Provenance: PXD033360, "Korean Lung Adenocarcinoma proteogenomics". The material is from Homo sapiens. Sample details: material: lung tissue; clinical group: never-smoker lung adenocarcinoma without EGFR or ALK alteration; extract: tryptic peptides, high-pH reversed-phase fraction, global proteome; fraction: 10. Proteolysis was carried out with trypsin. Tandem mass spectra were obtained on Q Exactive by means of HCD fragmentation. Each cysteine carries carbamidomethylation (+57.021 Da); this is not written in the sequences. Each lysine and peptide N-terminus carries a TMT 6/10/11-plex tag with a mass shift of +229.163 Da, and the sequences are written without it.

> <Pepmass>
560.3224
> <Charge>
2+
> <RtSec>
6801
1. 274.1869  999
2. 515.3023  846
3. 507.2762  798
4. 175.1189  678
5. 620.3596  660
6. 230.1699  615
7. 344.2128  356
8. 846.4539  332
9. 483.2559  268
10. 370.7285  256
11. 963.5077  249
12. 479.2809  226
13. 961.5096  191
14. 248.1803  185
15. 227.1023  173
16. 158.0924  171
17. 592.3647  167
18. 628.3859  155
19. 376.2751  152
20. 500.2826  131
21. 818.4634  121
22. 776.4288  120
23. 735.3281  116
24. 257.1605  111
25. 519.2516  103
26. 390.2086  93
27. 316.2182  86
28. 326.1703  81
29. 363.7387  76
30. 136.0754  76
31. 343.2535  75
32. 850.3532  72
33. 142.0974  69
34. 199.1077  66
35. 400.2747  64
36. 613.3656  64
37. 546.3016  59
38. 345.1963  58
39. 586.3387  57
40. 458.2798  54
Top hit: NYIPEVR (0.98)
PTMs: only the fixed ones
Formula: C48[13C]4H83N12[15N]O14
Precursor mass error: +1.4 ppm
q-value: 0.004
From protein: Dynactin subunit 4 (DCTN4, Q9UJW0)
Protein's organism: Homo sapiens
Annotated peaks: [(136.08, "immonium Y"), (158.09, "y1-NH3"), (175.12, "y1"), (199.11, "int PE-CO"), (227.10, "int PE"), (230.17, "intact tag"), (257.16, "y2-NH3"), (274.19, "y2"), (316.22, "a1"), (326.17, "int PEV"), (344.21, "b1"), (479.28, "a2"), (483.26, "y4-NH3"), (500.28, "y4"), (507.28, "b2"), (592.36, "a3"), (613.37, "y5"), (620.36, "b3"), (776.43, "y6"), (818.46, "a5"), (846.45, "b5")]